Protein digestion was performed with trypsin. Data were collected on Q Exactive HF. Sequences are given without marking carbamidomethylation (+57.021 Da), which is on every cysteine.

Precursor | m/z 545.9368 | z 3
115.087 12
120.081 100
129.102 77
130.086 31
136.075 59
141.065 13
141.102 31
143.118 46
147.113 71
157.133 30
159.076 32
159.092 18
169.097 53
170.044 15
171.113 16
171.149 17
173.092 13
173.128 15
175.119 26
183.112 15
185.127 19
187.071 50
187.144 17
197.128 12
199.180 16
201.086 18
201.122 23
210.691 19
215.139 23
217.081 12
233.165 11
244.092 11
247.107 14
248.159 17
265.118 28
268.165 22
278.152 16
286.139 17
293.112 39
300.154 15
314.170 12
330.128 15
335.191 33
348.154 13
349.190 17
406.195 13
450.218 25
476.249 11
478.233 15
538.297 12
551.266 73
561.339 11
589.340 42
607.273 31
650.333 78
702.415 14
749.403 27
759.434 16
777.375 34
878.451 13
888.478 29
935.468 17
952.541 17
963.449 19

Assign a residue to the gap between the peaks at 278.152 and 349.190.
The residue mass of alanine (A) is 71.037, which matches the gap of 71.038.

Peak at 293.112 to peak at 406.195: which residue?
Gap of 113.083 observed, consistent with residue mass 113.084 for leucine or isoleucine (L/I).

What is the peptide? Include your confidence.
EYIPAVGEGIEEAMK
Assignment confidence: 99%

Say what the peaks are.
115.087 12 ?
120.081 100 ?
129.102 77 y1-H2O
130.086 31 y1-NH3
136.075 59 Imm-Y
141.065 13 ?
141.102 31 ?
143.118 46 ?
147.113 71 y1
157.133 30 ?
159.076 32 ?
159.092 18 ?
169.097 53 ?
170.044 15 ?
171.113 16 ?
171.149 17 ?
173.092 13 ?
173.128 15 ?
175.119 26 ?
183.112 15 ?
185.127 19 ?
187.071 50 ?
187.144 17 ?
197.128 12 ?
199.180 16 ?
201.086 18 ?
201.122 23 ?
210.691 19 ?
215.139 23 ?
217.081 12 ?
233.165 11 ?
244.092 11 int GEG
247.107 14 ?
248.159 17 ?
265.118 28 a2
268.165 22 int PAV
278.152 16 y2
286.139 17 int VGE
293.112 39 b2
300.154 15 int EGI
314.170 12 ?
330.128 15 int EEA
335.191 33 ?
348.154 13 ?
349.190 17 y3
406.195 13 b3
450.218 25 ?
476.249 11 ?
478.233 15 y4
538.297 12 ?
551.266 73 ?
561.339 11 ?
589.340 42 ?
607.273 31 y5
650.333 78 ?
702.415 14 ?
749.403 27 ?
759.434 16 ?
777.375 34 y7
878.451 13 ?
888.478 29 ?
935.468 17 ?
952.541 17 ?
963.449 19 y9

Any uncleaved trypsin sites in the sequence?
No site was missed.